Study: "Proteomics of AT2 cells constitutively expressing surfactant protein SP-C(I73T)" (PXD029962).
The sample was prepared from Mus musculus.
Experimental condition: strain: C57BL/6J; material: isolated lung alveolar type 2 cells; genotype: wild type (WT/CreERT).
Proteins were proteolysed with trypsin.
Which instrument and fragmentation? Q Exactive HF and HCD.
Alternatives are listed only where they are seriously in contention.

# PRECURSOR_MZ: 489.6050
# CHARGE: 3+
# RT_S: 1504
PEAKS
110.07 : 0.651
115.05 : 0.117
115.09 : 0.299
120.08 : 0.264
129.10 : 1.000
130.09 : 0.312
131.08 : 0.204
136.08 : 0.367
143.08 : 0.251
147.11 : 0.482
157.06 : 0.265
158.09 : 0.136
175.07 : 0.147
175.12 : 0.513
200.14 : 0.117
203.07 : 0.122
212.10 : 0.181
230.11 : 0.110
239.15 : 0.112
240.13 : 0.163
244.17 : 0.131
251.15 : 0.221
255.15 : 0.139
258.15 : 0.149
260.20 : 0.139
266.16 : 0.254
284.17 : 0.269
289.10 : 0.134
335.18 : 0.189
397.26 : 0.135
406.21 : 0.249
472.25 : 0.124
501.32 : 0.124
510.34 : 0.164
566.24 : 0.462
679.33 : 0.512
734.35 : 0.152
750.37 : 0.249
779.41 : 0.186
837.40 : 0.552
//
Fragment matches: y1 +K = 147.11; y2 +H = 284.17; y3 +L = 397.26; y4 +L = 510.34; b2 +SD = 203.07; b4²⁺ +QK = 230.11; y1-H2O = 129.10; y1-NH3 = 130.09; y2-H2O = 266.16; a2 = 175.07; imm(H) = 110.07
Leading candidate: SDQKQEQLLLHK [high, 99%]
Mods: none | Calculated mass: 1465.7889 Da | Error: +2.9 ppm | Intensity explained: 35% | Bonds covered: 6 of 11 | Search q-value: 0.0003 | Protein match: Signal transducer and activator of transcription 1 (Stat1, P42225) | Protein positions: 190-201 | Order not shown by the fragments: S1-D2, Q3-K4, Q5-L8
Apparently also in the isolation window: AASALC(+57.02)AGMK, charge 2, m/z 490.24; its peaks: b2 = 143.08; y3 = 335.18; y4 = 406.21; y5 = 566.24; y6 = 679.33; y7 = 750.37; y8 = 837.40